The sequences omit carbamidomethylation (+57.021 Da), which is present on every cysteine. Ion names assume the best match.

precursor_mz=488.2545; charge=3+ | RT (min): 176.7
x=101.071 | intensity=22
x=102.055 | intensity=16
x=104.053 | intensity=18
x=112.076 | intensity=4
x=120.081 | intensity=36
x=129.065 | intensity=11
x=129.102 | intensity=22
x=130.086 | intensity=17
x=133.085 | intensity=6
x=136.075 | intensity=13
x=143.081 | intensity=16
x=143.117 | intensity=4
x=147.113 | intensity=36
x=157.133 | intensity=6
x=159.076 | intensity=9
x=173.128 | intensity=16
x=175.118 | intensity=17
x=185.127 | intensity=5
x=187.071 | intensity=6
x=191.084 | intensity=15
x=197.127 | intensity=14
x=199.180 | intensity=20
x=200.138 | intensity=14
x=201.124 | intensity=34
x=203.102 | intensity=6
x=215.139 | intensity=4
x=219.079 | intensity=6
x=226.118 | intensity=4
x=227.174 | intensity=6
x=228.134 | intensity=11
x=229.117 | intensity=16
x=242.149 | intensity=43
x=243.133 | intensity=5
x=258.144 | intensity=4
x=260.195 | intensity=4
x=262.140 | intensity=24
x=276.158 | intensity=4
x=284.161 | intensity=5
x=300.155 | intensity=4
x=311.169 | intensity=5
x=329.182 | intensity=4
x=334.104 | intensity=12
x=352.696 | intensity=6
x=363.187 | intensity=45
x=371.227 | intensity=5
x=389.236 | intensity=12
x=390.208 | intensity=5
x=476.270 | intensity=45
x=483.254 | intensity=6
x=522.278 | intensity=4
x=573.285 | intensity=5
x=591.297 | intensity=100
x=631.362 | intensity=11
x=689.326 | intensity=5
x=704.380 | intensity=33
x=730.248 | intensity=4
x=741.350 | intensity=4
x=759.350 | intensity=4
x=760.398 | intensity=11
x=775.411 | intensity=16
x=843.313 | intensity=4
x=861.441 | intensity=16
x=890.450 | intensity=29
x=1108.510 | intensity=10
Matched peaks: 147.11 -> y1 +K, 262.14 -> y2 +D, 363.19 -> y3 +T, 476.27 -> y4 +L, 591.30 -> y5 +D, 704.38 -> y6 +L, 352.70 -> y6(2+), 775.41 -> y7 +A, 890.45 -> y8 +D, 1108.51 -> y10 +SM, 129.07 -> b2 +GA, 242.15 -> b3 +L, 129.10 -> y1-18, 130.09 -> y1-17, 573.29 -> y5-18, 101.07 -> a2, 157.13 -> AL-28 internal, 159.08 -> DA-28 internal, 173.13 -> LS-28 internal, 185.13 -> AL internal, 187.07 -> DA internal, 191.08 -> SM-28 internal, 197.13 -> LT-18 internal, 199.18 -> LL-28 internal, 201.12 -> LS internal, 215.14 -> LT internal, 219.08 -> SM internal, 227.17 -> LL internal, 229.12 -> LD internal, 300.16 -> DAL internal, 334.10 -> SMD internal, 104.05 -> imm M
Match: GALLSMDALDLTDK [99%]
Formula: C62H107N15O23S; Calculated monoisotopic mass: 1461.7385 Da; Precursor mass error: +2.2 ppm; Bonds covered: 11 of 13; Protein: Apoptosis-associated speck-like protein containing a CARD (PYCARD, Q9ULZ3); Position in protein: 42-55; Protein's organism: Homo sapiens; Measured neutral mass: 1461.742 Da; Order not shown by the fragments: G1-A2, S5-M6

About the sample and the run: Sample source (organism): Homo sapiens. Digestion protease: trypsin. Tandem mass spectra were obtained by HCD.